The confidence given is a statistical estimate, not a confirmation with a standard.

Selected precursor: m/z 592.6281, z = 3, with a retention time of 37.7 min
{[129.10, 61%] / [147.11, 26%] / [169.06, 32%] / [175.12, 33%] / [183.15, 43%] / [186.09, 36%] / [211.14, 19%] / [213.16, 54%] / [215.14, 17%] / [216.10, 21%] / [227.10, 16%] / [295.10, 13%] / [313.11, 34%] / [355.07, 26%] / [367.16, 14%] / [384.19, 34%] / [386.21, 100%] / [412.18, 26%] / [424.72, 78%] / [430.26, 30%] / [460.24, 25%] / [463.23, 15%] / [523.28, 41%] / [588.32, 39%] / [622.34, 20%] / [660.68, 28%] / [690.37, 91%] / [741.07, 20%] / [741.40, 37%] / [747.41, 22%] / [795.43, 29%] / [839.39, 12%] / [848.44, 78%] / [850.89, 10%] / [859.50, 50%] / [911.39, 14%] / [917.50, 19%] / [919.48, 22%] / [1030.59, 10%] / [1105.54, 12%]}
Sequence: QSNVELGEAPEVHPGGR - 99%
Theoretical neutral mass: 1774.8598 Da; Mass error: +1.5 ppm; Explained intensity: 40%; Backbone bonds with an ion: 8 of 16; Protein match: Shroom3 protein (Shroom3, B7ZNA0)
Peak assignments: y4 386.21 | y8++ 424.72 | y8 848.44 | y5 523.28 | b3-NH3 313.11 | y1 175.12 | b4-NH3 412.18 | y9++ 460.24 | y9 919.48 | b2 216.10 | y6 622.34 | int(PEVH) 463.23 | b8-H2O 839.39 | y11 1105.54

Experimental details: Sample origin: Mus musculus. The study asks how the Xist-binding protein SPEN mediates gene silencing during X-chromosome loss of activity in mouse embryos and embryonic stem cells. Proteomics after GFP-trap pull-down from nuclear extracts was used to identify protein partners of SPEN's SPOC domain. Conditions of this sample: material: nuclear extract; extract: GFP-trap immunoprecipitate. Digested with trypsin. Acquisition details: instrument Q Exactive HF-X, fragmentation HCD.